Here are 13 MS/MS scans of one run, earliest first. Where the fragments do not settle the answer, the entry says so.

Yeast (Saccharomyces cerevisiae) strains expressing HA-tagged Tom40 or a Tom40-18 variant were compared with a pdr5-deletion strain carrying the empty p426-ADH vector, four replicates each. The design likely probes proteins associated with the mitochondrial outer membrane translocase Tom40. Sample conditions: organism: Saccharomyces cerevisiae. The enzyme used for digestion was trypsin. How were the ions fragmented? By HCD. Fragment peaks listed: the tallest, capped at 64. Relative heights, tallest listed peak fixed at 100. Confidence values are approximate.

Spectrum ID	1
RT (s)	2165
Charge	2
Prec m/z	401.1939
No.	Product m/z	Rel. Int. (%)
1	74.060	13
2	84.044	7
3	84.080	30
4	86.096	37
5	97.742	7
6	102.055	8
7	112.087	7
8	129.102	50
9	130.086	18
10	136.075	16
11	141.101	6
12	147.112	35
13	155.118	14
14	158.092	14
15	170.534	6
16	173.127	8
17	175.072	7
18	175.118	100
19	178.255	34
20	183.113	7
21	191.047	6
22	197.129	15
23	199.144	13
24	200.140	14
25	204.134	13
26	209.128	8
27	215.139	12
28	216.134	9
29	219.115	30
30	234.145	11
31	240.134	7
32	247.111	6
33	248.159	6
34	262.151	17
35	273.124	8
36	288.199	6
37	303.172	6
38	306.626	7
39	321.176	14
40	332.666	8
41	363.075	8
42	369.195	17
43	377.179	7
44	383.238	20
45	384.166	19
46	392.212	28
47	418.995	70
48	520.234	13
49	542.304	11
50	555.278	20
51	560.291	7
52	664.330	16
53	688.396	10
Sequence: M(ox)VYASSK (very likely, 90%)
Ion assignments: y_1 = 147.112; y_2 = 234.145; y_3 = 321.176; y_4 = 392.212; y_5 = 555.278; b_2 = 247.111; y_1-H2O = 129.102; y_1-NH3 = 130.086; y_2-H2O = 216.134; b_2-CH4SO = 183.113; a_2 = 219.115; precursor-CH4SO++ = 369.195; K-NH3 immonium = 84.080; Y immonium = 136.075

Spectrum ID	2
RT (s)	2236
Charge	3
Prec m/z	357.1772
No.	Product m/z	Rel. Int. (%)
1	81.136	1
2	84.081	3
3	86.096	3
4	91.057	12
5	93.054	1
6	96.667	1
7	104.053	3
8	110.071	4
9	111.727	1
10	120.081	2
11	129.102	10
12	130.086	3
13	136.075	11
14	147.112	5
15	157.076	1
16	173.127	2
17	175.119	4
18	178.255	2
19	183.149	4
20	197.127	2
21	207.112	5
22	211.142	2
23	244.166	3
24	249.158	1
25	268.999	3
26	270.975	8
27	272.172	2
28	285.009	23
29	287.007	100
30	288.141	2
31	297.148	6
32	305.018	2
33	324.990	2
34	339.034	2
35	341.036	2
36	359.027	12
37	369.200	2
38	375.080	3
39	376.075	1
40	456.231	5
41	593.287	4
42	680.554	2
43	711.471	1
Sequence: AYLEHSGHR (likely, 65%)
Ion assignments: y_1 = 175.119; y_3 = 369.200; y_4 = 456.231; y_5 = 593.287; y_5++ = 297.148; y_5-H2O++ = 288.141; a_2 = 207.112; L/I immonium = 86.096; H immonium = 110.071; Y immonium = 136.075

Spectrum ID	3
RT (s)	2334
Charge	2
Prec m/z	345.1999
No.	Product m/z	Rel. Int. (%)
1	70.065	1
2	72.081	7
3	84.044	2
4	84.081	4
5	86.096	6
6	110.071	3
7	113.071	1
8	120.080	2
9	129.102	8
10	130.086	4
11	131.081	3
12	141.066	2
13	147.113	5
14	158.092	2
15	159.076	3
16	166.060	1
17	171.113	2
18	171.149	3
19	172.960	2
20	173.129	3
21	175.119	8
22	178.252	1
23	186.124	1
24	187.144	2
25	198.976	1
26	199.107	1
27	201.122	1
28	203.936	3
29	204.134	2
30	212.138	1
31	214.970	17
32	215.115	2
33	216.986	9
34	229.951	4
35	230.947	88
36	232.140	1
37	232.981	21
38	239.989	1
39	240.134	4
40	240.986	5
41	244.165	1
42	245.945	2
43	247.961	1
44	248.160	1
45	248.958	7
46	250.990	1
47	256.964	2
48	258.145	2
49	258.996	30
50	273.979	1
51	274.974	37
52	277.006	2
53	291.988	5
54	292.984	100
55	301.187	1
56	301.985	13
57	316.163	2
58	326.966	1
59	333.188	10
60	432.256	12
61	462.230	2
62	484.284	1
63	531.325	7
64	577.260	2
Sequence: GTVVTGR (very likely, 90%)
Ion assignments: y_1 = 175.119; y_2 = 232.140; y_3 = 333.188; y_4 = 432.256; y_5 = 531.325; b_2 = 159.076; b_3 = 258.145; y_1-NH3 = 158.092; y_2-NH3 = 215.115; y_3-NH3 = 316.163; b_2-H2O = 141.066; b_3-H2O = 240.134; a_2 = 131.081; V immonium = 72.081

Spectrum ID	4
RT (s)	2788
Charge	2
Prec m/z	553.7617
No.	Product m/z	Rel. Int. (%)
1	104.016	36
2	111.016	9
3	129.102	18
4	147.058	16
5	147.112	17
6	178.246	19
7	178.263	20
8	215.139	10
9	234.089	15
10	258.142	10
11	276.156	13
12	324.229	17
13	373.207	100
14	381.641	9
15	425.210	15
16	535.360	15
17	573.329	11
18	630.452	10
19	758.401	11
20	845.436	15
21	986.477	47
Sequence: C[+71.0371]SSNASIPEK (very likely, 90%)
Ion assignments: y_1 = 147.112; y_2 = 276.156; y_3 = 373.207; y_5 = 573.329; y_7 = 758.401; y_8 = 845.436; y_1-H2O = 129.102; y_2-H2O = 258.142; a_1 = 147.058; a_2 = 234.089

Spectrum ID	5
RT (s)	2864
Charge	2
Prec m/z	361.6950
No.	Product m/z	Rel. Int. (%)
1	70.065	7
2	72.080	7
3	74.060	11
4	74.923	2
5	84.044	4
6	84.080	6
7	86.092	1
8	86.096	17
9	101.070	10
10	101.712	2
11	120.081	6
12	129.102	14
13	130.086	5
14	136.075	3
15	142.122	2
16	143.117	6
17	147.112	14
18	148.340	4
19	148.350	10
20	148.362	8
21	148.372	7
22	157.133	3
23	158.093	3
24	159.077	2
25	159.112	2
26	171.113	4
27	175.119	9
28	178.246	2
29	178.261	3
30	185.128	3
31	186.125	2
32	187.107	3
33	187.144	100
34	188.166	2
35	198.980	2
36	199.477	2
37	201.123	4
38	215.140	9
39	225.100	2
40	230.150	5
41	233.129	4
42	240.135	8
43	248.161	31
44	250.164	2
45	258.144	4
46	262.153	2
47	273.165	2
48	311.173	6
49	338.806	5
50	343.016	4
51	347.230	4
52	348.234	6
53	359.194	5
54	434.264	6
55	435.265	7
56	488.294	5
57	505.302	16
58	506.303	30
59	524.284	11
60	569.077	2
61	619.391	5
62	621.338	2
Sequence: no peptide assigned

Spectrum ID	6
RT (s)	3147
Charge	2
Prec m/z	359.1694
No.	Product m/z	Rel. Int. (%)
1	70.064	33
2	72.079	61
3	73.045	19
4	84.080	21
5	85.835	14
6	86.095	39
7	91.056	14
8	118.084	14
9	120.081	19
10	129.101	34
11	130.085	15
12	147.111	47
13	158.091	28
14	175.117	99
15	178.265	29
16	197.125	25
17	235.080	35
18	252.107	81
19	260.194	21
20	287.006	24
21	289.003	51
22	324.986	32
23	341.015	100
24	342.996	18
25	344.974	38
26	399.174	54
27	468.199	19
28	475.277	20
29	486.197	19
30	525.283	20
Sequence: none found

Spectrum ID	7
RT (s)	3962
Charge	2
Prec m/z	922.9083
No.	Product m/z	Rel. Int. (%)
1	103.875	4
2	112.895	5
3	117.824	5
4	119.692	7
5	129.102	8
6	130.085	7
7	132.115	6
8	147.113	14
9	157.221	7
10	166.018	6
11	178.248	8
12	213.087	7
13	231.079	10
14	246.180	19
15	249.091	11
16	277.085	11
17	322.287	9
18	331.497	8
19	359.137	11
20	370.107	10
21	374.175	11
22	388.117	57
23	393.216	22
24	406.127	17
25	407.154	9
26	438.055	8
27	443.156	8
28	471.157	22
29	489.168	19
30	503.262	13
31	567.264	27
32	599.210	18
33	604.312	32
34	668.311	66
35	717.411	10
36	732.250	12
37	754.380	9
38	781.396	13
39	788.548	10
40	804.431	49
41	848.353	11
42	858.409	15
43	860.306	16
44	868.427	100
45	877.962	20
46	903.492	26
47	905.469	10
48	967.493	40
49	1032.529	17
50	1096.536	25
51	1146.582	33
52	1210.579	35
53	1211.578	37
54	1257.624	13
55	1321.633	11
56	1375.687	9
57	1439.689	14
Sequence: EEM[+15.9949]TQNEVSITC[+71.0371]M[+15.9949]VK (very likely, 90%)
Ion assignments: y_1 = 147.113; y_2 = 246.180; y_3 = 393.216; y_4 = 567.264; y_5 = 668.311; y_6 = 781.396; y_7 = 868.427; y_8 = 967.493; y_9 = 1096.536; y_10 = 1210.579; y_12 = 1439.689; b_3 = 406.127; y_1-H2O = 129.102; y_1-NH3 = 130.085; y_4-CH4SO = 503.262; y_5-CH4SO = 604.312; y_7-CH4SO = 804.431; y_8-CH4SO = 903.492; y_10-CH4SO = 1146.582; y_12-CH4SO = 1375.687; b_3-H2O = 388.117; b_4-H2O = 489.168; b_6-NH3 = 732.250; b_7-H2O = 860.306; int(M[+15.9949]T-H2O) = 231.079; int(M[+15.9949]T) = 249.091; int(EM[+15.9949]) = 277.085; y_10 M+1 = 1211.578

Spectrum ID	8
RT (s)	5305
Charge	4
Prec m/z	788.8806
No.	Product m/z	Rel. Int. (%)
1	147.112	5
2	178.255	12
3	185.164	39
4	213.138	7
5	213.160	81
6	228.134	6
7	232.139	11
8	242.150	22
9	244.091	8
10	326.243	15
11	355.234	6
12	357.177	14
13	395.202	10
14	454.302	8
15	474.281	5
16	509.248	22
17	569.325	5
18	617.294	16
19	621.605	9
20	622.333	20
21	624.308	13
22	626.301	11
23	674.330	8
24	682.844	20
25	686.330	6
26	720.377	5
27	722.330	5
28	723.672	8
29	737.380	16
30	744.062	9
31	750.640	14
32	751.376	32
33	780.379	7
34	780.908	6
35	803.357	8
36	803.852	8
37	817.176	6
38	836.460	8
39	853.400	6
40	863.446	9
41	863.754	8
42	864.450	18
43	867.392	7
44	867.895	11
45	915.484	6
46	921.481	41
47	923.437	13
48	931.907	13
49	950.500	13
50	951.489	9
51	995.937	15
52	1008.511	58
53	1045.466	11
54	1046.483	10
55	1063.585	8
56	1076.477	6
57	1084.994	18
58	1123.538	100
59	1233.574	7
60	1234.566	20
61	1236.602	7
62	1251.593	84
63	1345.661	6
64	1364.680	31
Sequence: SMQGVYHNHHNSVNQEQVLNVLFENSK (very likely, 90%)
Ion assignments: y_1 = 147.112; y_5 = 624.308; y_6 = 737.380; y_7 = 836.460; y_8 = 950.500; y_9 = 1063.585; b_7 = 803.357; b_15++ = 867.392; b_16++ = 931.907; b_16+++ = 621.605; b_17++ = 995.937; b_18++ = 1045.466; y_16-H2O++ = 915.484; b_15++ M+1 = 867.895
Further peaks fit a co-eluting peptide: VLIQDSGLELNYGR/2 at m/z 788.92, with b_2 = 213.160; y_2 = 232.139; b_3 = 326.243; b_4 = 454.302; y_4 = 509.248; y_5 = 622.333; y_6 = 751.376; y_8 = 921.481; y_9 = 1008.511; y_10 = 1123.538; y_12 = 1364.680

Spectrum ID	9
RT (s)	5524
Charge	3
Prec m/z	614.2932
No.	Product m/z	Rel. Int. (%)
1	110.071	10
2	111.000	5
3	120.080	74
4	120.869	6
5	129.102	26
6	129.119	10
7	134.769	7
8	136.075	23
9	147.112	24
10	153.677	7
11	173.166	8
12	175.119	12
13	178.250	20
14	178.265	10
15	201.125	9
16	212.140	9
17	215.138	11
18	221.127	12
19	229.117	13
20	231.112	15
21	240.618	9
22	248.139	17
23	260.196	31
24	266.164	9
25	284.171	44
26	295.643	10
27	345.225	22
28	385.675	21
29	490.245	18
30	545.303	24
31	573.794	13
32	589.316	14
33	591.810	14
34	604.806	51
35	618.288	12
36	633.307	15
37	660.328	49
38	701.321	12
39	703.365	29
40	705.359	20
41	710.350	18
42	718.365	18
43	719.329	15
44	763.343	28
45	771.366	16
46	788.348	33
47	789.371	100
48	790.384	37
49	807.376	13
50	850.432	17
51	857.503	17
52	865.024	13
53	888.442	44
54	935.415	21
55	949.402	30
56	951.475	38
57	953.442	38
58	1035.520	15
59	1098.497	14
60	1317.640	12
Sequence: unidentified

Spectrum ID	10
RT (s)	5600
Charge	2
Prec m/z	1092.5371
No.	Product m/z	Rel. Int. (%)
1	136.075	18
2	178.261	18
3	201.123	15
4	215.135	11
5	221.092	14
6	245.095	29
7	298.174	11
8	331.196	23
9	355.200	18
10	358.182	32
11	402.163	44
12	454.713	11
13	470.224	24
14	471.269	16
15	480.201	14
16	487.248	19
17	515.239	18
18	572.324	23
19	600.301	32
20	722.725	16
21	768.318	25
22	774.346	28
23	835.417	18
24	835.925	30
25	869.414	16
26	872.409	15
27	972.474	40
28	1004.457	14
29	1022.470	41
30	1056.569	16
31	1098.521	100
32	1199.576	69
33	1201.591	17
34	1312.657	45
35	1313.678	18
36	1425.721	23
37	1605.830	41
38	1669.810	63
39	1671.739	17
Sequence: TGNELPM[+15.9949]ILTPNIC[+71.0371]GPDPSK (toss-up, 45%); or TGNELPM[+15.9949]ILTPNLC[+71.0371]GPDPSK (toss-up, 45%)
Leucine and isoleucine cannot be told apart here.
Ion assignments (best match): y_3 = 331.196; y_6 = 600.301; y_7 = 774.346; y_10 = 1098.521; y_11 = 1199.576; y_12 = 1312.657; y_13 = 1425.721; y_15 = 1669.810; y_15++ = 835.417; b_4 = 402.163; b_5 = 515.239; b_8 = 872.409; y_8-H2O = 869.414; y_15-CH4SO = 1605.830; a_5 = 487.248; int(PM[+15.9949]) = 245.095; int(LPM[+15.9949]) = 358.182; y_15++ M+1 = 835.925

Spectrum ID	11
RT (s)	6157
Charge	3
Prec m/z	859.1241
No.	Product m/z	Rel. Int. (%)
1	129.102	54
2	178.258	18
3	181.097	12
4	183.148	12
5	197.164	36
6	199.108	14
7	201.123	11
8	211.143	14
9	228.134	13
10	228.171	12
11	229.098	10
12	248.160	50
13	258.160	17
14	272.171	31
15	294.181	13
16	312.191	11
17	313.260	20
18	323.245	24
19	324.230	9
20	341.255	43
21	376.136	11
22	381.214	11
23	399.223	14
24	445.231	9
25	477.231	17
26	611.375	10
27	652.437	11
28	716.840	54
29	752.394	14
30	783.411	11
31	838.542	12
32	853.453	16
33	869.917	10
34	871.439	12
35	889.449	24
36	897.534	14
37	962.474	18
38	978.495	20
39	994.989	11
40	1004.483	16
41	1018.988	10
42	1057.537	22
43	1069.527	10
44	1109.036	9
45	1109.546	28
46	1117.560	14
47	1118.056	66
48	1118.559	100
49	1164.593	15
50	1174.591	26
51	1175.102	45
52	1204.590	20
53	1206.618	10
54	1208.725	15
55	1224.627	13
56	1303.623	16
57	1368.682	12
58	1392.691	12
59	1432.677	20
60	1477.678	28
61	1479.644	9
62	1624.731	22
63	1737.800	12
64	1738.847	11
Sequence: KVLPTLSVLFC[+71.0371]GEIDHFKNDTK (very likely, 90%)
Ion assignments: y_2 = 248.160; y_4 = 477.231; y_6 = 752.394; y_7 = 889.449; y_7++ = 445.231; y_8 = 1004.483; y_9 = 1117.560; y_11 = 1303.623; y_12 = 1477.678; y_13 = 1624.731; y_14 = 1737.800; y_16++ = 962.474; y_18++ = 1069.527; y_19++ = 1118.056; y_20++ = 1174.591; b_2 = 228.171; b_3 = 341.255; b_6 = 652.437; b_8 = 838.542; b_20++ = 1164.593; y_1-H2O = 129.102; y_7-H2O = 871.439; y_19-H2O++ = 1109.036; y_19-NH3++ = 1109.546; b_2-NH3 = 211.143; b_3-H2O = 323.245; b_3-NH3 = 324.230; b_21-NH3++ = 1206.618; a_3 = 313.260; precursor-NH3+++ = 853.453; int(PT-H2O) = 181.097; int(PT) = 199.108; int(LS) = 201.123; int(LPT-H2O) = 294.181; int(LPT) = 312.191; int(PTLS) = 399.223; int(PTLSVL) = 611.375; y_19++ M+1 = 1118.559; y_20++ M+1 = 1175.102

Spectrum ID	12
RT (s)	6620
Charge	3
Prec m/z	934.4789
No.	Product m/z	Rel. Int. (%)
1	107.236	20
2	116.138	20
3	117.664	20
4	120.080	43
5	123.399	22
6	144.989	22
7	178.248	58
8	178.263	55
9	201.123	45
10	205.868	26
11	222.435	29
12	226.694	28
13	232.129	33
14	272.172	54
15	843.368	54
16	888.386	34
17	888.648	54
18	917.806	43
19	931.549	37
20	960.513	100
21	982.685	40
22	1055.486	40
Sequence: TVISM[+15.9949]GRDSELIVSAQRHM[+15.9949]LC[+71.0371]VPR (toss-up, 60%)
Ion assignments: y_2 = 272.172; b_2 = 201.123

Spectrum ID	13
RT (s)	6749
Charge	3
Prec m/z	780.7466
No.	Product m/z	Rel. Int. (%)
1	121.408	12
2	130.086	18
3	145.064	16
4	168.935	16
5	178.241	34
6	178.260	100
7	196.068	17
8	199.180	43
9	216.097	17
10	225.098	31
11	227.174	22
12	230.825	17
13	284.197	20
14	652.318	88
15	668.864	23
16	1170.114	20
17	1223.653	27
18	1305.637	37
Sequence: not identified